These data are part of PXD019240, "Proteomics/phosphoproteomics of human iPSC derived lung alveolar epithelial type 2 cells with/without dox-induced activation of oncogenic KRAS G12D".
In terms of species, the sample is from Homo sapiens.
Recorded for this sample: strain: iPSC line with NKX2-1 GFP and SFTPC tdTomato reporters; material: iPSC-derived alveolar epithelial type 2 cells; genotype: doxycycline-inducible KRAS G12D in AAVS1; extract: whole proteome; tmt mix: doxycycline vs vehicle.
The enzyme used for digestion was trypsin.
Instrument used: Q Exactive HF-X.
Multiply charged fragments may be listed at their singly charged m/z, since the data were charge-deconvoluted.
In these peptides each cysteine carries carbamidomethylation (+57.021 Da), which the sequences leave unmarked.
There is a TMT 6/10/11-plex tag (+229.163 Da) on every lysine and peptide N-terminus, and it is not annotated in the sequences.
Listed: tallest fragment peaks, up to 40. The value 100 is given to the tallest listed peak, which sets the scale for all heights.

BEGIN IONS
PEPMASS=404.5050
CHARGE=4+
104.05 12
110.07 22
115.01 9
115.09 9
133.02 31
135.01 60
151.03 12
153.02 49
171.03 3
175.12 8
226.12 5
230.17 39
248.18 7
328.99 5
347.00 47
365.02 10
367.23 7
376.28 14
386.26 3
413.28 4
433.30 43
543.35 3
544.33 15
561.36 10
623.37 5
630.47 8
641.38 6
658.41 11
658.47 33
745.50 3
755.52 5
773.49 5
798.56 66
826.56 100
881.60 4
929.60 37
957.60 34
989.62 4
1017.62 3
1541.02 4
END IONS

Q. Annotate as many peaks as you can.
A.
826.56 → b4+
798.56 → a4+
433.30 → y2+
230.17 → intact tag
929.60 → a5+
957.60 → b5+
658.47 → b2+
544.33 → y3-NH3+
376.28 → y1+
104.05 → Imm-M
658.41 → y4+
561.36 → y3+
630.47 → a2+
641.38 → y4-NH3+
755.52 → b3+
543.35 → y3-H2O+

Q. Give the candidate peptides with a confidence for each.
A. AKPAMPQGK (0.99)